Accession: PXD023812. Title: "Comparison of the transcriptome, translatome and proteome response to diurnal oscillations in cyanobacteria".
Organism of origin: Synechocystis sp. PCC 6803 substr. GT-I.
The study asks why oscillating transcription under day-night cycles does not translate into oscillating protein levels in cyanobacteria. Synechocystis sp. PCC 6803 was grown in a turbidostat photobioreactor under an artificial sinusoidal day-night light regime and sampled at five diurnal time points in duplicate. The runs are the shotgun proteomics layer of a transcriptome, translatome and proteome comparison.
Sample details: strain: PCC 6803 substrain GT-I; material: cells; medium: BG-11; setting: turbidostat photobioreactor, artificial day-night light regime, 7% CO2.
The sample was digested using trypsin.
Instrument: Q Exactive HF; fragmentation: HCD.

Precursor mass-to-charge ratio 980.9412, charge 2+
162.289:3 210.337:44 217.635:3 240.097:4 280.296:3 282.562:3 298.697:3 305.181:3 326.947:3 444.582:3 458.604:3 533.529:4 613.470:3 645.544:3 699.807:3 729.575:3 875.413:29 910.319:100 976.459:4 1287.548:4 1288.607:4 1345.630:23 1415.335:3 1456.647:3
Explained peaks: 305.181 (y(3) +ASK); 875.413 (y(8)); 976.459 (y(9) +T); 1288.607 (y(12) +PNT); 1345.630 (y(13) +G); 1456.647 (y(14)-NH3)
Best candidate: TEEQQGPNTTPNEETASK - 0.90
Chemical formula: C78H125N23O36
Calculated monoisotopic mass: 1959.8658 Da
Error: +1.1 ppm
Intensity explained: 25%
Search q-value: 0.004
Protein: Slr0476 protein (slr0476, Q55171)
Position in protein: 2-19
Observed mass: 1959.868 Da
Order not fixed by the main ion series: T1-Q5, P7-T9, P11-T15, A16-K18